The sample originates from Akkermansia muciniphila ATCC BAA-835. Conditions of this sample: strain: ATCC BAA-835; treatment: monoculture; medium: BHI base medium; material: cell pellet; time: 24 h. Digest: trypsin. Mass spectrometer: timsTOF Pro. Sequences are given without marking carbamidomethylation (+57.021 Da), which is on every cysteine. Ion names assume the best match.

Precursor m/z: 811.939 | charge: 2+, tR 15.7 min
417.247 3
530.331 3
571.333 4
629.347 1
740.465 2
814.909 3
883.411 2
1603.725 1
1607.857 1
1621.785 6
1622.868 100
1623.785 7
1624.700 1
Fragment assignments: 417.247 [y4], 530.331 [y5], 740.465 [y7], 571.333 [y11(2+)], 883.411 [b9], 1622.868 [prec]
What it could be:
  [-17.0265]-QAAIDSGKEPIIGVNK (probable, 90%)
Modified residues: cyclisation to pyroglutamate on the N-terminus
Elemental formula: C71H119N19O24
Bonds covered: 4 of 15
Taxon: Akkermansia muciniphila
Measured neutral mass: 1621.863 Da
Order not fixed by the main ion series: Q1-D5, S6-E9, P10-I11, G13-K16